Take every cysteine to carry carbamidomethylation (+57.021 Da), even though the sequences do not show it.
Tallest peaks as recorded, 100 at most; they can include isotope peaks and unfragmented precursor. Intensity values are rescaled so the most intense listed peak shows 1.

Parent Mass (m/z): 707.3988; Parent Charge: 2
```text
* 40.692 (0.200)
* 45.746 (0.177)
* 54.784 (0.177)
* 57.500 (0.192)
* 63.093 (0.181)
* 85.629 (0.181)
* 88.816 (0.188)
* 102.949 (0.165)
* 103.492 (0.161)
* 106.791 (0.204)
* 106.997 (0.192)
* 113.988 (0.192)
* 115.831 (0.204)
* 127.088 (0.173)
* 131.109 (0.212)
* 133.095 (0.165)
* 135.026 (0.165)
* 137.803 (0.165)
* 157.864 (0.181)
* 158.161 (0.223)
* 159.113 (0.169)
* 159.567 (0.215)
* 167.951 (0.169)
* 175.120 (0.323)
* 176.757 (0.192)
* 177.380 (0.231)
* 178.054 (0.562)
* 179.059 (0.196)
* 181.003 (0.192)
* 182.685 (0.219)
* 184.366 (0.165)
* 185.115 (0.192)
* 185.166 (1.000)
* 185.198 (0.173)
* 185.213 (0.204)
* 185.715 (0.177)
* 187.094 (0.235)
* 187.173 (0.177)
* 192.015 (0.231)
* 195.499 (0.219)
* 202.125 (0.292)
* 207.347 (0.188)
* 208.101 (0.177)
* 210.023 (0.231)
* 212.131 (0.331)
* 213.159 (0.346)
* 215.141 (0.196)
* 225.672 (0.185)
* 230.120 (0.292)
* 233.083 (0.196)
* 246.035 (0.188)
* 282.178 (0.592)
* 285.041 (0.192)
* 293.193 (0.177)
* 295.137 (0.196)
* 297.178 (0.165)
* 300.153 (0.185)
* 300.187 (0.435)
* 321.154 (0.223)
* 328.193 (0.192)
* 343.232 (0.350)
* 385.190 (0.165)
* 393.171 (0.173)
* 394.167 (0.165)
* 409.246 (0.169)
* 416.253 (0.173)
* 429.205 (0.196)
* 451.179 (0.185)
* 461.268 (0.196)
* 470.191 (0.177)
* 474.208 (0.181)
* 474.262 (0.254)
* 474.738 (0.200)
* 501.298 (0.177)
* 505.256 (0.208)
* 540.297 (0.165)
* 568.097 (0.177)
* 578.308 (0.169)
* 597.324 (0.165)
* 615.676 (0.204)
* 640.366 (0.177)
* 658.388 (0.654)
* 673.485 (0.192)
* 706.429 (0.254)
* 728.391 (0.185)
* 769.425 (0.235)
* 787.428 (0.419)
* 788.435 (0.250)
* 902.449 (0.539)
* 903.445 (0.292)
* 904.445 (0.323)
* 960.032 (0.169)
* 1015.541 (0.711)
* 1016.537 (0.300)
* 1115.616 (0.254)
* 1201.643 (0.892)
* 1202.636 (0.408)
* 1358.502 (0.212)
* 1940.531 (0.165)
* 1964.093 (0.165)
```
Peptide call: VLSVLDEALEGIR
Confidence: very strong
Not ruled out: none close
Modified residues: none | Elemental formula: C62H108N16O21 | Monoisotopic mass: 1412.7875 Da | Error: -3.1 ppm | Share of listed intensity explained: 32% | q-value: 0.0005 | Neutral mass: 1412.783 Da
Assignments: 175.12 [y(1)], 185.17 [a(2)], 213.16 [b(2)], 282.18 [b(3)-H2O], 300.15 [internal LEG], 300.19 [b(3)], 328.19 [y(3)-NH3], 474.26 [y(4)], 640.37 [y(6)-H2O], 658.39 [y(6)], 769.43 [y(7)-H2O], 787.43 [y(7)], 788.44 [y(7) M+1], 902.45 [y(8)], 1015.54 [y(9)], 1016.54 [y(9) M+1], 1201.64 [y(11)], 1202.64 [y(11) M+1]

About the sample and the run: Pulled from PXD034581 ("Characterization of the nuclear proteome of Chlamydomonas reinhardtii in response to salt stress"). Origin (species): Chlamydomonas reinhardtii. Recorded for this sample: strain: CC-503 cw92 mt+; material: cells; extract: nuclear proteins; medium: TAP medium; time: 24 h. The digest was prepared with trypsin. Recorded on maXis.